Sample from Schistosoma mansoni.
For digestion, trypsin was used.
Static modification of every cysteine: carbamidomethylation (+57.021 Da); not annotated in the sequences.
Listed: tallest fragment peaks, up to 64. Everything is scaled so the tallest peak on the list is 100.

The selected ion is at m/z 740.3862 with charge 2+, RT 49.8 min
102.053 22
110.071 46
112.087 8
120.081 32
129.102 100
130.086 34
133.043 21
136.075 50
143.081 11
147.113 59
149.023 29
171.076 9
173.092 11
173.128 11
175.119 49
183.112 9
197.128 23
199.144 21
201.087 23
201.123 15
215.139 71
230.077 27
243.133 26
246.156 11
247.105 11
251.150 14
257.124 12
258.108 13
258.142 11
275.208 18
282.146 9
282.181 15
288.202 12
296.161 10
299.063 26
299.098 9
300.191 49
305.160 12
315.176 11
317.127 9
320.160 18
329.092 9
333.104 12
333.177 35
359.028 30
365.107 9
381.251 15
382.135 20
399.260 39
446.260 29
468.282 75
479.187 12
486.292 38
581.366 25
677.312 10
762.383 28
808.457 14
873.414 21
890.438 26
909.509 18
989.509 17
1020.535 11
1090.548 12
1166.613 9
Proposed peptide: ELAEQTYEQIKK - confident, 99%
Modified residues: none
Chemical formula: C65H106N16O23
Explained intensity: 30%
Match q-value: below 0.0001
Protein match: ATP-dependent RNA helicase (A0A3Q0KRM8)
Location: 299-310
Protein's organism: Schistosoma mansoni
Observed mass: 1478.758 Da
Peak annotations: 147.113 y1 | 275.208 y2 | 808.457 y6 | 909.509 y7 | 1166.613 y9 | 243.133 b2 | 129.102 y1-H2O | 130.086 y1-NH3 | 1020.535 y8-NH3 | 296.161 b3-H2O | 102.053 a1 | 215.139 a2 | 136.075 Y immonium
Likely interfering peptide: DNCTVQGCVIGEK (2+, m/z 740.33): 230.077 b2 | 333.177 y3 | 446.260 y4 | 762.383 y7 | 890.438 y8 | 989.509 y9